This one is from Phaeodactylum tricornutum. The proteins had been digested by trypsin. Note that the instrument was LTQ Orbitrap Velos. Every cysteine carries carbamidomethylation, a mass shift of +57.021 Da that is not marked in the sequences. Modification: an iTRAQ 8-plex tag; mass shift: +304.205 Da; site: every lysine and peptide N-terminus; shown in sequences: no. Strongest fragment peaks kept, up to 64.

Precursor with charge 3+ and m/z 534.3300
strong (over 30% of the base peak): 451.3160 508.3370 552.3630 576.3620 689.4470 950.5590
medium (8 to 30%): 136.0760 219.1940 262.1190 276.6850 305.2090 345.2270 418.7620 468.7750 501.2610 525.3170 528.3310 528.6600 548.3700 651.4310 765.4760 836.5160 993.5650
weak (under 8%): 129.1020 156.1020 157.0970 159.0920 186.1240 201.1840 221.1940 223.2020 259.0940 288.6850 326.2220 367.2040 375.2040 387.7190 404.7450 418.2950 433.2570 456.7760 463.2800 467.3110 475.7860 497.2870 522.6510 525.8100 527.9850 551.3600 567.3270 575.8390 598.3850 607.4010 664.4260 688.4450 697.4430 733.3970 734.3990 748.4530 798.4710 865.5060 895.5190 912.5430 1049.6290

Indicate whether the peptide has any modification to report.
No, none.

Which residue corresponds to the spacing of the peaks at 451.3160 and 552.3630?
The interval measures 101.0470 and matches threonine (T), residue mass 101.0477.

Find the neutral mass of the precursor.
A neutral mass of 1599.968 Da follows from (m/z − 1.00728) × 3.

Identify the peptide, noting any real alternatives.
TGIIFNVTK
Estimated confidence: almost certain

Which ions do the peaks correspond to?
int FN 262.1190
y2++ 276.6850
tag ion 305.2090
y3++ 326.2220
int IFN 375.2040
y1+ 451.3160
y5++ 456.7760
b2+ 463.2800
precursor-H2O+++ 528.3310
precursor-NH3+++ 528.6600
a3+ 548.3700
y2+ 552.3630
b3+ 576.3620
y3+ 651.4310
b4+ 689.4470
y4-NH3+ 748.4530
y4+ 765.4760
b5+ 836.5160
y5-NH3+ 895.5190
y5+ 912.5430
b6+ 950.5590
b7+ 1049.6290